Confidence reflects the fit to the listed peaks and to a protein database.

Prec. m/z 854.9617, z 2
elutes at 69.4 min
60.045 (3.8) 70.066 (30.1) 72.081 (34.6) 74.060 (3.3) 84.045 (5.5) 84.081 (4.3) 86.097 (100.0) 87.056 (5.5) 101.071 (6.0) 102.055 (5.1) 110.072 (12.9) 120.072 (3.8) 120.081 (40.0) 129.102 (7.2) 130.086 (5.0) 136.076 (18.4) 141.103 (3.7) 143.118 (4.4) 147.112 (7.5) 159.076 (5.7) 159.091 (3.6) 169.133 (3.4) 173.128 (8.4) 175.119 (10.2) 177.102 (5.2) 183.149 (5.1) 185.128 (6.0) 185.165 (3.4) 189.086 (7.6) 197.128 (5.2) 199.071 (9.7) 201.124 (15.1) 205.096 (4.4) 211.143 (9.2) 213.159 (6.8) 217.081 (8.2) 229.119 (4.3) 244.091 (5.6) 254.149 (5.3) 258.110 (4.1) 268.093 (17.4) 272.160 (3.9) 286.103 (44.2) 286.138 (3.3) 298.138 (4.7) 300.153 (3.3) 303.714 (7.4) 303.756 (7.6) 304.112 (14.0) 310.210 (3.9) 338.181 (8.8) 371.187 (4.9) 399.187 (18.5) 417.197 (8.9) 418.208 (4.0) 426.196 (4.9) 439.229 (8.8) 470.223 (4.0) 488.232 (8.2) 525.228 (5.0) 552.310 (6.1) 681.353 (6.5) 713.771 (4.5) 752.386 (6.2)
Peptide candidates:
* DTSLASGIVLAELTYR	0.99
PTMs: none
Molecular formula: C75H125N19O26
Theoretical neutral mass: 1707.9043 Da
Mass error: +2.7 ppm
Bonds covered: 10 of 15
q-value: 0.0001
Source protein: Amino acid ABC transporter permease (FTRO_0041740, A0A3F3HB76)
Protein positions: 160-175
Measured neutral mass: 1707.909 Da
Peak labels: 86.097 immonium L/I | 286.103 b3-H2O | 72.081 immonium V | 399.187 b4-H2O | 136.076 immonium Y | 201.124 int(SL) | 304.112 b3 | 175.119 y1 | 199.071 b2-H2O | 417.197 b4 | 338.181 y2 | 439.229 y3 | 173.128 int(SL-CO) | 217.081 b2 | 488.232 b5 | 189.086 a2 | 213.159 int(IV) | 681.353 y5 | 752.386 y6 | 552.310 y4 | 185.128 int(LA) | 159.076 int(AS) | 84.045 immonium E-H2O | 254.149 int(SLA-H2O) | 102.055 immonium E | 470.223 b5-H2O | 272.160 int(SLA) | 60.045 immonium S | 185.165 int(IV-CO) | 74.060 immonium T

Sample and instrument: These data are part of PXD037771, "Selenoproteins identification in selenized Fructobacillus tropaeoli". Organism: Fructobacillus tropaeoli. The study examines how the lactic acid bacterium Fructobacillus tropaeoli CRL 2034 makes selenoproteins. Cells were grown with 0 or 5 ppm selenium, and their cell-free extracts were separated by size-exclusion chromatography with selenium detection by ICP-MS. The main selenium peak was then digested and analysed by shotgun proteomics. Experimental condition: strain: CRL 2034; material: cell-free extract; medium: MRSf; time: 24 h growth; extract: size-exclusion chromatography selenium peak fraction, trypsin digest. Protease for the digest: trypsin. MS/MS on Q Exactive HF, fragmentation by HCD.